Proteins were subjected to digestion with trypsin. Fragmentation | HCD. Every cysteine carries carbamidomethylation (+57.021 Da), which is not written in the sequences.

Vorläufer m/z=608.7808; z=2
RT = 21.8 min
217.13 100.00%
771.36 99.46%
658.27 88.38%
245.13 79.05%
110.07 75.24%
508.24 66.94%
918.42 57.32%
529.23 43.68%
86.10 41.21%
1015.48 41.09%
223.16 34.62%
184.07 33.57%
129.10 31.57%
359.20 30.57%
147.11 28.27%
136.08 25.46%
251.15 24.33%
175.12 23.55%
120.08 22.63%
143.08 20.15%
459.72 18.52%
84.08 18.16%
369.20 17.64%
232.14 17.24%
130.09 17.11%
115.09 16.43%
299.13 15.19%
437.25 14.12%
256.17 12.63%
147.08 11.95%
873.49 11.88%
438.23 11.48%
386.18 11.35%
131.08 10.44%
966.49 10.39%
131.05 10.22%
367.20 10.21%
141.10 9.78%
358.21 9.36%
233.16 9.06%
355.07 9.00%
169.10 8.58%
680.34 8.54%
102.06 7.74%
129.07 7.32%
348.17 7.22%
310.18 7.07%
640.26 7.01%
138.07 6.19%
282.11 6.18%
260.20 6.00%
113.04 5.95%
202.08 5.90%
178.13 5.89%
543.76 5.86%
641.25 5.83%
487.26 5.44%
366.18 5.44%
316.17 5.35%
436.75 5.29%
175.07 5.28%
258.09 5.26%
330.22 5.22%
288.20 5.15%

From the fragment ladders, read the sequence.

Since the precursor at m/z 608.7808 has charge 2+, its neutral mass is 1215.547 Da.

y series, C-terminal end first, starting from the mass of water plus a proton (19.018):
y1 175.12: +156.10 = R
y2 232.14: +57.02 = G
y3 369.20: +137.06 = H
y4 529.23: +160.03 = C(+57.02)
y5 658.27: +129.04 = E
y6 771.36: +113.09 = L/I
y7 918.42: +147.06 = F
y8 1015.48: +97.06 = P
Delta mass, final y ion to intact peptide (MH+): 201.07 = perhaps N + S (order unknown)

Start at 1.007 (a proton) and follow the b series from the N-terminus:
b2 202.08: +201.07 = perhaps N + S (order unknown)
b3 299.13: +97.05 = P

Sequence with mass gaps: <gap 201.07>PFLECHGR. Each L may be isoleucine.

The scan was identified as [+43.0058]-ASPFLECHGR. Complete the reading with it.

[+43.0058]-AS weighs 201.075, for the gap of 201.07.
Peptide mass: 1215.545 Da (calculated).

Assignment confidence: 0.99
Annotation: 175.12: y1, 232.14: y2, 369.20: y3, 529.23: y4, 658.27: y5, 771.36: y6, 386.18: y6^2, 918.42: y7, 459.72: y7^2, 1015.48: y8, 508.24: y8^2, 202.08: b2, 299.13: b3, 640.26: y5-H2O, 641.25: y5-NH3, 184.07: b2-H2O, 217.13: int PF-CO, 245.13: int PF, 358.21: int PFL, 487.26: int PFLE, 86.10: imm(L/I), 102.06: imm(E), 110.07: imm(H), 120.08: imm(F)